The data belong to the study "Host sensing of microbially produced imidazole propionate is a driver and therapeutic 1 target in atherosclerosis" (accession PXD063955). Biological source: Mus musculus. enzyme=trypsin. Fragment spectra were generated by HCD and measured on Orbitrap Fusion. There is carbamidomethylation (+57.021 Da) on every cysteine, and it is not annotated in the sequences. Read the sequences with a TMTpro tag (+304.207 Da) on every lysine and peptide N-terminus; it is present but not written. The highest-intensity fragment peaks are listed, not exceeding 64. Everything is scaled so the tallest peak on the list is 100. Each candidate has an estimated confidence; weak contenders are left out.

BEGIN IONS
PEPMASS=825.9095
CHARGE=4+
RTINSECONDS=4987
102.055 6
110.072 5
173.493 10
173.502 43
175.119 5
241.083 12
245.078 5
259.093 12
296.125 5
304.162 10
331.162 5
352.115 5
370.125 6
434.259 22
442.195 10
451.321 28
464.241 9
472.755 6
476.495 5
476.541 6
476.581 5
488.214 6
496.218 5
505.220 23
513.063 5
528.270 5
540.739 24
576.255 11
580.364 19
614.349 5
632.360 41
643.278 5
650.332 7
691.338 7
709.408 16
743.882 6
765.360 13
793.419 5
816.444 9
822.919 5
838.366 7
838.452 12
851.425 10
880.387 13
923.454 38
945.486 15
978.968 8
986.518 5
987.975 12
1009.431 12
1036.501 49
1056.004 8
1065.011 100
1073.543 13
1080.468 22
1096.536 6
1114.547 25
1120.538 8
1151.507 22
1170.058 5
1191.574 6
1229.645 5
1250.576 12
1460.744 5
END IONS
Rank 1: EPTPSEQVGPEGSGSAAGESRPILTEEER (99%)
Mods: only the fixed ones
Matched intensity: 52%
Protein match: UBX domain-containing protein 1 (Ubxn1, Q922Y1)
Residues: 63-91
Organism: Mus musculus
Neutral mass: 3299.609 Da
Stretches of unproven order: P2-T3, P4-S5, G12-S13, S15-A16, A17-R21, P22-E27
What each peak is: {"y1": 175.12, "y2": 304.16, "y8": 986.52, "y13^2": 743.88, "y15^2": 822.92, "y16^2": 851.43, "y18^2": 923.45, "y19^2": 987.98, "y20^2": 1036.50, "y20^3": 691.34, "y21^2": 1065.01, "y22^2": 1114.55, "b1": 434.26, "b3": 632.36, "b5": 816.44, "b6": 945.49, "b7": 1073.54, "b9": 1229.65, "y19-18^2": 978.97, "y21-18^2": 1056.00, "y23-17^2": 1170.06, "b3-18": 614.35, "int. EE-18": 241.08, "int. EE": 259.09, "int. PSEQ": 442.20, "imm E": 102.06}